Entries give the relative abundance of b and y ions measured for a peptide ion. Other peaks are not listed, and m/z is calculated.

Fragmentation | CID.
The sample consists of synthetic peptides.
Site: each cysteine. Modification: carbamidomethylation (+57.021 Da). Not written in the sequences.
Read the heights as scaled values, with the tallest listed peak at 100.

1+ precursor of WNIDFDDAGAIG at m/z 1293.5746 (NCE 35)
- 676.3090|1.0 [b5]
- 765.3414|1.0 [y8]
- 791.3359|5.0 [b6]
- 906.3629|7.0 [b7]
- 977.4000|13.0 [b8]
- 993.4524|2.0 [y10]
- 1034.4214|7.0 [b9]
- 1105.4585|51.0 [b10]
- 1218.5426|100.0 [b11]

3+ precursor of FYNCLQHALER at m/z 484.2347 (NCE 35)
- 311.1390|6.0 [b2]
- 313.1745|2.0 [y5²⁺]
- 417.2456|2.0 [y3]
- 433.7458|2.0 [y7²⁺]
- 513.7611|9.0 [y8²⁺]
- 570.7826|100.0 [y9²⁺]
- 625.3416|2.0 [y5]
- 652.3142|21.0 [y10²⁺]

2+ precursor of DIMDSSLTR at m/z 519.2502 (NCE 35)
- 175.1190|4.0 [y1]
- 229.1183|34.0 [b2]
- 276.1666|9.0 [y2]
- 360.1588|10.0 [b3]
- 389.2507|6.0 [y3]
- 405.1947|21.0 [y7²⁺]
- 461.7368|2.0 [y8²⁺]
- 475.1857|9.0 [b4]
- 476.2827|12.0 [y4]
- 562.2177|6.0 [b5]
- 563.3148|16.0 [y5]
- 649.2498|3.0 [b6]
- 678.3417|41.0 [y6]
- 762.3339|3.0 [b7]
- 809.3822|100.0 [y7]
- 863.3815|5.0 [b8]

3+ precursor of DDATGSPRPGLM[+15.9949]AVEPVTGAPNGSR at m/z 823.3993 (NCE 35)
- 301.1562|1.2 [y6²⁺]
- 302.0983|2.4 [b3]
- 329.6670|1.2 [y7²⁺]
- 380.1908|1.2 [y8²⁺]
- 400.6803|2.4 [b8²⁺]
- 403.1460|6.0 [b4]
- 429.7250|3.6 [y9²⁺]
- 433.2154|2.4 [y4]
- 460.1674|2.4 [b5]
- 477.7174|1.2 [b10²⁺]
- 478.2514|36.1 [y10²⁺]
- 530.2681|31.3 [y5]
- 534.2595|2.4 [b11²⁺]
- 542.7727|4.8 [y11²⁺]
- 547.1995|8.4 [b6]
- 592.3069|3.6 [y12²⁺]
- 601.3052|13.3 [y6]
- 607.7772|4.8 [b12²⁺]
- 627.8255|3.6 [y13²⁺]
- 643.2957|8.4 [b13²⁺]
- 644.2522|9.6 [b7]
- 658.3267|43.4 [y7]
- 692.8299|36.1 [b14²⁺]
- 701.3432|7.2 [y14²⁺]
- 757.3512|96.4 [b15²⁺]
- 759.3744|59.0 [y8]
- 786.3959|9.6 [y16²⁺]
- 800.3533|22.9 [b8]
- 805.8776|33.7 [b16²⁺]
- 834.9223|3.6 [y17²⁺]
- 855.4118|21.7 [b17²⁺]
- 858.4428|8.4 [y9]
- 897.4061|13.3 [b9]
- 905.9356|42.2 [b18²⁺]
- 912.9729|6.0 [y18²⁺]
- 934.4464|12.0 [b19²⁺]
- 954.4276|8.4 [b10]
- 955.4955|100.0 [y10]
- 961.4993|44.6 [y19²⁺]
- 969.9649|33.7 [b20²⁺]
- 1005.0153|19.3 [y20²⁺]
- 1018.4913|4.8 [b21²⁺]
- 1033.5260|28.9 [y21²⁺]
- 1067.5116|7.2 [b11]
- 1075.5128|6.0 [b22²⁺]
- 1084.0498|7.2 [y22²⁺]
- 1084.5382|33.7 [y11]
- 1104.0236|3.6 [b23²⁺]
- 1119.5684|4.8 [y23²⁺]
- 1147.5396|3.6 [b24²⁺]
- 1183.6066|2.4 [y12]
- 1214.5470|2.4 [b12]
- 1254.6437|3.6 [y13]
- 1285.5841|2.4 [b13]
- 1384.6526|8.4 [b14]
- 1513.6952|16.9 [b15]
- 1514.7632|12.0 [y15]

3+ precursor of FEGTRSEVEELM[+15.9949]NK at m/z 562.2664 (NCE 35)
- 261.1557|19.0 [y2]
- 277.1183|21.0 [b2]
- 325.6625|1.0 [y5²⁺]
- 334.1397|2.0 [b3]
- 390.1838|7.0 [y6²⁺]
- 404.1852|3.0 [b7²⁺]
- 408.1911|8.0 [y3]
- 435.1874|8.0 [b4]
- 439.7180|10.0 [y7²⁺]
- 453.7194|8.0 [b8²⁺]
- 504.2393|10.0 [y8²⁺]
- 518.2407|11.0 [b9²⁺]
- 521.2752|14.0 [y4]
- 547.7554|9.0 [y9²⁺]
- 582.7620|6.0 [b10²⁺]
- 591.2885|4.0 [b5]
- 625.8059|6.0 [y10²⁺]
- 639.3041|7.0 [b11²⁺]
- 650.3178|19.0 [y5]
- 676.3297|9.0 [y11²⁺]
- 678.3206|7.0 [b6]
- 704.8405|100.0 [y12²⁺]
- 712.8218|15.0 [b12²⁺]
- 769.8432|12.0 [b13²⁺]
- 779.3604|9.0 [y6]
- 807.3632|3.0 [b7]
- 878.4288|4.0 [y7]
- 906.4316|4.0 [b8]

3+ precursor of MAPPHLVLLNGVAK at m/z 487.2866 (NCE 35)
- 203.0849|6.0 [b2]
- 218.1499|2.0 [y2]
- 374.2398|2.0 [y4]
- 430.2466|2.0 [b8²⁺]
- 532.3348|2.0 [y10²⁺]
- 580.8611|2.0 [y11²⁺]
- 601.3668|2.0 [y6]
- 629.3875|100.0 [y12²⁺]
- 664.9061|27.0 [y13²⁺]
- 714.4509|3.0 [y7]

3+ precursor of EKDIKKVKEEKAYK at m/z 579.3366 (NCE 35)
- 485.3082|6.2 [b8²⁺]
- 497.7820|12.5 [y8²⁺]
- 561.8295|25.0 [y9²⁺]
- 625.8770|18.8 [y10²⁺]
- 682.4190|31.2 [y11²⁺]
- 739.9325|100.0 [y12²⁺]
- 767.3934|12.5 [y6]
- 795.4485|81.2 [b13²⁺]
- 803.9800|18.8 [y13²⁺]

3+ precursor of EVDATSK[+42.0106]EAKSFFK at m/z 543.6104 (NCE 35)
- 229.1183|2.0 [b2]
- 328.6920|2.0 [y5²⁺]
- 364.2105|3.0 [y6²⁺]
- 415.1823|2.0 [b4]
- 428.7318|2.0 [y7²⁺]
- 451.7087|1.0 [b8²⁺]
- 487.2273|3.0 [b9²⁺]
- 513.7845|7.0 [y8²⁺]
- 528.2817|4.0 [y4]
- 557.3006|62.0 [y9²⁺]
- 594.7908|1.0 [b11²⁺]
- 607.8244|100.0 [y10²⁺]
- 643.3430|28.0 [y11²⁺]
- 700.8564|47.0 [y12²⁺]
- 741.8592|2.0 [b13²⁺]
- 750.3907|1.0 [y13²⁺]

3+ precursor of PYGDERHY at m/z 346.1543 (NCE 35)
- 182.0812|7.0 [y1]
- 238.1242|2.0 [y3²⁺]
- 261.1234|4.0 [b2]
- 302.6455|100.0 [y4²⁺]
- 318.1448|1.0 [b3]
- 388.6697|9.0 [y6²⁺]
- 428.1908|11.0 [b7²⁺]
- 433.1718|54.0 [b4]
- 470.2014|17.0 [y7²⁺]